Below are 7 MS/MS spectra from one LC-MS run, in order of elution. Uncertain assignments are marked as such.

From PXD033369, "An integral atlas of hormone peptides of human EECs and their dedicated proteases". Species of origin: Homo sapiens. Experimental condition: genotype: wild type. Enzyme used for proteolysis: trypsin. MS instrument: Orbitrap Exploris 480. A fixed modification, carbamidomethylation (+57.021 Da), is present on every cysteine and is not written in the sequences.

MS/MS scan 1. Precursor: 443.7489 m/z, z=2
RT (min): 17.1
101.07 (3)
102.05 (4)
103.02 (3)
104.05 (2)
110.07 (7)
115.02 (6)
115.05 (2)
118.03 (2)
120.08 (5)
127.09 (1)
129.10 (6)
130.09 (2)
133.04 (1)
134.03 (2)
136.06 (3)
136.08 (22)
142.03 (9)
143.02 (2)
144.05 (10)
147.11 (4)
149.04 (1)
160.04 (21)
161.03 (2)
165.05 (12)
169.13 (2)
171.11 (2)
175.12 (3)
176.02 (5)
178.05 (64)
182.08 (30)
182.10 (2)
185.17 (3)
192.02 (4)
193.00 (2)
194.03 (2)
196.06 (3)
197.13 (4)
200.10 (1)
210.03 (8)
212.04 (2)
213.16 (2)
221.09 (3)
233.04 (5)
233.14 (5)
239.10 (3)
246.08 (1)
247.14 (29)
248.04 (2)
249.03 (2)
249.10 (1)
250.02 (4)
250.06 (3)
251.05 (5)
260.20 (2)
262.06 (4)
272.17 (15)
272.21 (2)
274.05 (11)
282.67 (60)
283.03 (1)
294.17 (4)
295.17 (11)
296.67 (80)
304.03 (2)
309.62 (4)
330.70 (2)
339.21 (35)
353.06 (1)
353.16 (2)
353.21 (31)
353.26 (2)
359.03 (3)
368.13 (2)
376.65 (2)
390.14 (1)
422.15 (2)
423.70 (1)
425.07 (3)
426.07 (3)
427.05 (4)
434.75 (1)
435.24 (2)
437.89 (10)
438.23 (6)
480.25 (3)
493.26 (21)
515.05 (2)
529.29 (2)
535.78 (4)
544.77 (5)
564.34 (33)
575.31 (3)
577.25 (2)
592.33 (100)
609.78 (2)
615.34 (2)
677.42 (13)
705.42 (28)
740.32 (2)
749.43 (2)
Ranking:
#1 HRAQVIY (prob. 90%)
Measured neutral mass: 885.483 Da
Order not fixed by the main ion series: A3-Q4
Peak assignments: imm Q at 101.07 | imm H at 110.07 | imm Y at 136.08 | y1 at 182.08 | int(VI-CO) at 185.17 | int(AQ) at 200.10 | int(VI) at 213.16 | b4++ at 247.14 | b2 at 294.17 | y2 at 295.17 | b5++ at 296.67 | b6++ at 353.21 | precursor-H2O++ at 434.75 | b4 at 493.26 | a5 at 564.34 | b5-NH3 at 575.31 | b5 at 592.33 | a6 at 677.42 | b6 at 705.42 | y6 at 749.43

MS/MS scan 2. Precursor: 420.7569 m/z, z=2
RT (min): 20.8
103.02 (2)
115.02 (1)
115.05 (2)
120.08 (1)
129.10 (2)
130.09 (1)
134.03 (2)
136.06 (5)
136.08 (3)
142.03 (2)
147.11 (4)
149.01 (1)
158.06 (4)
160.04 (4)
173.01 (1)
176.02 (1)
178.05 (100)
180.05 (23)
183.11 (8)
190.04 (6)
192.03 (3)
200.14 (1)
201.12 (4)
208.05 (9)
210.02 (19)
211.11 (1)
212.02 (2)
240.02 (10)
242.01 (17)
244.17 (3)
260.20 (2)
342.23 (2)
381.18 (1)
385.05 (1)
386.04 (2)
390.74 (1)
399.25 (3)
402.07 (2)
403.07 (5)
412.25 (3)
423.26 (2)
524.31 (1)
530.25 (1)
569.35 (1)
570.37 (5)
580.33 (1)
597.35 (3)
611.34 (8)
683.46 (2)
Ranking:
#1 [+43.0058]-NLARVPK (prob. 40%)
Measured neutral mass: 839.499 Da
Peak assignments: y1-H2O at 129.10 | y1-NH3 at 130.09 | y1 at 147.11 | b1 at 158.06 | y2 at 244.17 | y6++ at 342.23 | precursor-NH3++ at 412.25 | a5 at 569.35 | y5 at 570.37 | b5 at 597.35 | y6 at 683.46

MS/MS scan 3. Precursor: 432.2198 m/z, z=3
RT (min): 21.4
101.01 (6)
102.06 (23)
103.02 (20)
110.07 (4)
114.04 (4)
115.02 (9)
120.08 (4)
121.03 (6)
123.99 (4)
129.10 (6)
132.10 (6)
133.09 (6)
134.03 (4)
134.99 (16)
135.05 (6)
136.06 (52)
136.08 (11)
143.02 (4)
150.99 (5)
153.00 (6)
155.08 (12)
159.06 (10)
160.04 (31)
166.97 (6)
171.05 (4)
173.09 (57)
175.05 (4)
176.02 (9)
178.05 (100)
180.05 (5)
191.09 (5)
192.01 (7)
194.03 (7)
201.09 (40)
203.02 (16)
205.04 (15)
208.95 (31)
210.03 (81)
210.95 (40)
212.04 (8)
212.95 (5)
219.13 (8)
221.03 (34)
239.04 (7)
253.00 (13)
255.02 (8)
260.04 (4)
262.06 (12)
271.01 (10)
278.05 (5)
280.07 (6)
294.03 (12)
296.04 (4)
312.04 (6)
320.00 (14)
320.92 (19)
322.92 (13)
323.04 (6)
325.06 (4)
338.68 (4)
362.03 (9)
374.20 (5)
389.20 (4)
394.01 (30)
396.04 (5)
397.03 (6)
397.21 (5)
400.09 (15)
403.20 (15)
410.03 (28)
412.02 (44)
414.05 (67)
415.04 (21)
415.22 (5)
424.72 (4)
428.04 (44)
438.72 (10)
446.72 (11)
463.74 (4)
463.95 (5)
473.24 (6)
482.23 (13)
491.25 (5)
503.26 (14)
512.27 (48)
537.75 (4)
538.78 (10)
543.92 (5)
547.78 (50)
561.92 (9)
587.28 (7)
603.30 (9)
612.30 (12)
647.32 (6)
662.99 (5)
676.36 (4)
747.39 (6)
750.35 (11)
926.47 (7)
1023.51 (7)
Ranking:
#1 AEAPGIRDHESL (prob. 99%)
Measured neutral mass: 1293.638 Da
Order not fixed by the main ion series: G5-E10
Peak assignments: imm E at 102.06 | imm H at 110.07 | y1 at 132.10 | a2 at 173.09 | b2 at 201.09 | y2 at 219.13 | y8++ at 463.74 | y9-H2O++ at 503.26 | y9++ at 512.27 | y10-H2O++ at 538.78 | y10++ at 547.78 | y11-H2O++ at 603.30 | y11++ at 612.30 | y8 at 926.47 | y9 at 1023.51

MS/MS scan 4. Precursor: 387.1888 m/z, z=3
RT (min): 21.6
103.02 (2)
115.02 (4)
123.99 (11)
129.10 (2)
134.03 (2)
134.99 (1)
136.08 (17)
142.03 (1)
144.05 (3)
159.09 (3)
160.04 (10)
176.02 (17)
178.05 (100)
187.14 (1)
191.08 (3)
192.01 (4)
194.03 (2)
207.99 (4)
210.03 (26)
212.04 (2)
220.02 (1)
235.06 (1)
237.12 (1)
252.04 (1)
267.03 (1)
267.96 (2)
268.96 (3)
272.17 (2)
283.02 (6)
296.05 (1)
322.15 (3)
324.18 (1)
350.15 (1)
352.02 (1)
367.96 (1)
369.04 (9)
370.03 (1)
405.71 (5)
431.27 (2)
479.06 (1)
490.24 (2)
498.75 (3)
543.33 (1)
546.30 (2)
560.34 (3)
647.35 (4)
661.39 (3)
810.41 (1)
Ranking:
#1 YWYTDQRK (prob. 90%)
Measured neutral mass: 1158.545 Da
Order not fixed by the main ion series: Q6-K8
Peak assignments: y1-H2O at 129.10 | imm Y at 136.08 | imm W at 159.09 | a2 at 322.15 | y5++ at 324.18 | b2 at 350.15 | y6++ at 405.71 | y3 at 431.27 | y7-NH3++ at 490.24 | y7++ at 498.75 | y4 at 546.30 | y5 at 647.35 | y6 at 810.41

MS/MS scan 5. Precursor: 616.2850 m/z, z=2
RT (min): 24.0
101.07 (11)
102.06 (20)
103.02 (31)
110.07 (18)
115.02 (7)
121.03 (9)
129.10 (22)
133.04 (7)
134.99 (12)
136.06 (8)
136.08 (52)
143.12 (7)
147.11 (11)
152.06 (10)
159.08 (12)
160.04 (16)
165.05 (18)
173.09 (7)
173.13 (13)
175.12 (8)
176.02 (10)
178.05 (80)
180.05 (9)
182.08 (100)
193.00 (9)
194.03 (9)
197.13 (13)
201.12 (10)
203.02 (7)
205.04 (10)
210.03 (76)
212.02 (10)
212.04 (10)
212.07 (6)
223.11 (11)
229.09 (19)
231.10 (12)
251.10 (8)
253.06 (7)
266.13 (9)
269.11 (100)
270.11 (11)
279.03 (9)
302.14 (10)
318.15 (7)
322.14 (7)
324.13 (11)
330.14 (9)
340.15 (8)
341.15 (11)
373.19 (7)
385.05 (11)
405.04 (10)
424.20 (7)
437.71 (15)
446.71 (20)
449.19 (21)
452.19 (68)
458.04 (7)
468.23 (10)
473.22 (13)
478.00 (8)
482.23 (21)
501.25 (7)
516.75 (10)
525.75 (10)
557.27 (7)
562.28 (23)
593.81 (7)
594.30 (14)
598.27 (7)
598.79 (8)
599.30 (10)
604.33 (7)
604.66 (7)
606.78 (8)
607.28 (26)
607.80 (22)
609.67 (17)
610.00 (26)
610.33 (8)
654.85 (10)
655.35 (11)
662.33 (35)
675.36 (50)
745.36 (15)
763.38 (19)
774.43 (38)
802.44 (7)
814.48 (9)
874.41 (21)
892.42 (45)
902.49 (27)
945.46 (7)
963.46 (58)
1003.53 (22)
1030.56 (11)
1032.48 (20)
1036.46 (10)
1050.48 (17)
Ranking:
#1 ADHQPLTEASY (prob. 99%)
Measured neutral mass: 1230.555 Da
Order not fixed by the main ion series: A1-H3, P5-L6
Peak assignments: imm Q at 101.07 | imm E at 102.06 | imm H at 110.07 | imm Y at 136.08 | a2 at 159.08 | y1 at 182.08 | int(TE) at 231.10 | y2-H2O at 251.10 | int(HQ) at 266.13 | y2 at 269.11 | int(TEA) at 302.14 | y3-H2O at 322.14 | b3 at 324.13 | y3 at 340.15 | b7-H2O++ at 373.19 | b8-H2O++ at 437.71 | b8++ at 446.71 | b4 at 452.19 | b9-H2O++ at 473.22 | b9++ at 482.23 | b10-H2O++ at 516.75 | b10++ at 525.75 | int(PLTEAS) at 599.30 | precursor-H2O++ at 607.28 | b6 at 662.33 | b7-H2O at 745.36 | b7 at 763.38 | b8-H2O at 874.41 | b8 at 892.42 | b9 at 963.46 | b10-H2O at 1032.48 | b10 at 1050.48

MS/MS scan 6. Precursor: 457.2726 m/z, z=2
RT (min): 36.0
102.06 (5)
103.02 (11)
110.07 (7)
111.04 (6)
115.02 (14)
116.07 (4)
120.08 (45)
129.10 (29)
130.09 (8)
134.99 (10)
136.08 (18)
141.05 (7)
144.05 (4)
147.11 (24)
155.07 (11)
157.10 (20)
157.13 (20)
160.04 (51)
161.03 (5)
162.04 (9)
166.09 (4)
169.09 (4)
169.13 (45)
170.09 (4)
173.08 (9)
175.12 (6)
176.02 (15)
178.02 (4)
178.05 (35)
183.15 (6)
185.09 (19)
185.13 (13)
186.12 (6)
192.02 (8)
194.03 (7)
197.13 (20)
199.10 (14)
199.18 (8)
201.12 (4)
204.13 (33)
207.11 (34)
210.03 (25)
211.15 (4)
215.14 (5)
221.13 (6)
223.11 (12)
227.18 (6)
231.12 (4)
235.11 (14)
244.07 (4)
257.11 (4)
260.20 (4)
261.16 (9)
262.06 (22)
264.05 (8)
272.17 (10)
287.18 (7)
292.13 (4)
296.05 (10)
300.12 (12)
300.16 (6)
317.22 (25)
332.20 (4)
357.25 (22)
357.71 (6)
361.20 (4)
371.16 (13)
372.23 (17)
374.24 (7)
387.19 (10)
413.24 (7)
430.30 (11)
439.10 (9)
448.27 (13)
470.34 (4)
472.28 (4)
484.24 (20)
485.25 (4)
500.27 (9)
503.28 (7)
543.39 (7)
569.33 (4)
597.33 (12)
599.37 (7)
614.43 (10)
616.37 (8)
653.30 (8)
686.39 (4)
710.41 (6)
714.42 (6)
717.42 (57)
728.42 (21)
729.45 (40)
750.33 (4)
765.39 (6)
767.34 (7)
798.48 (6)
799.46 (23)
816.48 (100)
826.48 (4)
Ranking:
#1 PSDALILGK (prob. 99%)
Measured neutral mass: 912.531 Da
Order not fixed by the main ion series: none
Peak assignments: y1-H2O at 129.10 | y1-NH3 at 130.09 | y1 at 147.11 | a2 at 157.10 | b2 at 185.09 | y2-H2O at 186.12 | y2 at 204.13 | b3 at 300.12 | int(DAL) at 300.16 | y3 at 317.22 | b4 at 371.16 | int(SDAL) at 387.19 | int(DALI) at 413.24 | y4 at 430.30 | precursor-H2O++ at 448.27 | b5 at 484.24 | y5 at 543.39 | a6 at 569.33 | b6 at 597.33 | y6 at 614.43 | b7 at 710.41 | y7 at 729.45 | y8-H2O at 798.48 | y8-NH3 at 799.46 | y8 at 816.48

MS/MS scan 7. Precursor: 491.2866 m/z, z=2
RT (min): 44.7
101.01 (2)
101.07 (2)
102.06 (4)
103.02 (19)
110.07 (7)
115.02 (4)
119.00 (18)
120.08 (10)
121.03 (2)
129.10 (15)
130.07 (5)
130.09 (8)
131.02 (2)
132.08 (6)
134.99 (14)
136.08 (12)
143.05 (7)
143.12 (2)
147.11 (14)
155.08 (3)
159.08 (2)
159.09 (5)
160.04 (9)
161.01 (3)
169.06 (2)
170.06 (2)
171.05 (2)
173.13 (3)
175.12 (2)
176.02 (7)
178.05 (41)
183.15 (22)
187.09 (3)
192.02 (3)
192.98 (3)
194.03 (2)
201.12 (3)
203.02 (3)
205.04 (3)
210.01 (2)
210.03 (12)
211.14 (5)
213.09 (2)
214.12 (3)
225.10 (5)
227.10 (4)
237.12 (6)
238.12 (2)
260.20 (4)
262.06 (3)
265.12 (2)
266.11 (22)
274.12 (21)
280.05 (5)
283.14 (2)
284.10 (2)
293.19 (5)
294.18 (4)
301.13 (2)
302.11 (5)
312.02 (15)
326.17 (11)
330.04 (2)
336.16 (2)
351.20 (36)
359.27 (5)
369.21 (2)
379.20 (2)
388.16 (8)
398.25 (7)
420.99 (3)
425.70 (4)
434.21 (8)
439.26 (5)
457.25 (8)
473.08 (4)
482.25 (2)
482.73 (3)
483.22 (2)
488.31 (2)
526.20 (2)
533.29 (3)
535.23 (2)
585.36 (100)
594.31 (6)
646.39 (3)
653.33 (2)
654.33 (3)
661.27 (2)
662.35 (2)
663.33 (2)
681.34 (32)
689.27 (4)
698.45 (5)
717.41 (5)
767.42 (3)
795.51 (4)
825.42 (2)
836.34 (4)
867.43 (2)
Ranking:
#1 EGPIPEVLK (prob. 99%)
Measured neutral mass: 980.559 Da
Order not fixed by the main ion series: E1-G2
Peak assignments: a1 at 102.06 | y1-H2O at 129.10 | y1-NH3 at 130.09 | y1 at 147.11 | a2 at 159.08 | b2-H2O at 169.06 | y2 at 260.20 | b3-H2O at 266.11 | y5++ at 293.19 | int(PEV) at 326.17 | y3 at 359.27 | b4-H2O at 379.20 | y7++ at 398.25 | y4 at 488.31 | y5 at 585.36 | y6 at 698.45 | y7 at 795.51